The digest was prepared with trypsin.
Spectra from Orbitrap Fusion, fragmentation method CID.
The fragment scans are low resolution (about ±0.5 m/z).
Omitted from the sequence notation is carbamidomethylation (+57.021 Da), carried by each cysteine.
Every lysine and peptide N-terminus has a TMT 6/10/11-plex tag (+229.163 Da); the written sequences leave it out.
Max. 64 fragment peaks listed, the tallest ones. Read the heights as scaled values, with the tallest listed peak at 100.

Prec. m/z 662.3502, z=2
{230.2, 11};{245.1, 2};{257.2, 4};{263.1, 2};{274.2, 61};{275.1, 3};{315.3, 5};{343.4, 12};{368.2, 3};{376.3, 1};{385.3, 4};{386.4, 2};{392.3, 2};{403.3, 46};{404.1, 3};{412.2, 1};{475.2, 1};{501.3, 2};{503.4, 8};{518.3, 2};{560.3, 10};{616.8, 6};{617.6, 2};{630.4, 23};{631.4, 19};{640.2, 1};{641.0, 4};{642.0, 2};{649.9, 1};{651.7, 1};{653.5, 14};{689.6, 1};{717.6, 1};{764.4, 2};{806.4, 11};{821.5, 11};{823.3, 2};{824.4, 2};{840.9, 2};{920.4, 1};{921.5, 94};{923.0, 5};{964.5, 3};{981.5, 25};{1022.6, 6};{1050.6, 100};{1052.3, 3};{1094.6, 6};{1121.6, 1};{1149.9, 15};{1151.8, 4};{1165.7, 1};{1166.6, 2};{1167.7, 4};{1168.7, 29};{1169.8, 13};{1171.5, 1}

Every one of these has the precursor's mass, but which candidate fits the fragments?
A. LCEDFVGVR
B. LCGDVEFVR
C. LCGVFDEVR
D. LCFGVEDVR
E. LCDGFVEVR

LCGVFDEVR, choice C. Matched b and y ions by option: 7 for A, 9 for B, 13 for C, 11 for D and 9 for E.

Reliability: very strong
Fragment ions:
y2 274.2
y3 403.3
y4 518.3
y6 764.4
y7 821.5
y8 981.5
b1 343.4
b2 503.4
b3 560.3
b5 806.4
b6 921.5
b7 1050.6
b8 1149.9
y2-NH3 257.2
y3-H2O 385.3
y8-NH3 964.5
a1 315.3
a7 1022.6
precursor-H2O++ 653.5
y3 iso1 404.1